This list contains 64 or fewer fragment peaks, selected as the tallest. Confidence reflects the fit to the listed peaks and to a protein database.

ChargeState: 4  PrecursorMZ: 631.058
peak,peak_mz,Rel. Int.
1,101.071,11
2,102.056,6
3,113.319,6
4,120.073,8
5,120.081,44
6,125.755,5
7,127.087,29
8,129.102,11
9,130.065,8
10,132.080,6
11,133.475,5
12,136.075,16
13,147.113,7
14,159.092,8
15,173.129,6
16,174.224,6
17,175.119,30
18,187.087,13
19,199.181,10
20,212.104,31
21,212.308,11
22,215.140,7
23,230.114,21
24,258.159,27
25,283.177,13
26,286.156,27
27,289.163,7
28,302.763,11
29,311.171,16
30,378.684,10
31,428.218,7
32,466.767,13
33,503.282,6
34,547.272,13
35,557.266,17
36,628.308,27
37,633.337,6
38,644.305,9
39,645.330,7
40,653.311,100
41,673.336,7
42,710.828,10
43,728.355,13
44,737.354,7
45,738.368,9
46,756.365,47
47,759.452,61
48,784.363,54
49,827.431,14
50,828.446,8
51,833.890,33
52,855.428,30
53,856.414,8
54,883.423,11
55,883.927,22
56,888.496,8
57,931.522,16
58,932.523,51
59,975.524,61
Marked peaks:
175.119	y1 +R
737.354	y7
547.272	y10++ +RAE
653.311	y12++ +PD
710.828	y13++ +D
784.363	y14++ +F
833.890	y15++ +V
883.423	y16++ +V
557.266	b5
628.308	b6 +A
756.365	b7 +Q
378.684	b7++
855.428	b8 +V
428.218	b8++
644.305	y12-H2O++
883.927	b16-H2O++
827.431	a8
101.071	immonium Q
102.056	immonium E
120.081	immonium F
Best candidate: DRDGLAQVVFDPDRAESFAAADR (probable, 90%)
Modifications: none | Theoretical neutral mass: 2520.1993 Da | Intensity explained: 46% | Backbone bonds with an ion: 10 of 22 | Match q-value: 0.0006 | Precursor neutral mass: 2520.203 Da | Residues the ladder does not order: D1-L5, P12-D13, R14-E16, S17-D22

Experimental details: The proteins underwent trypsin digestion.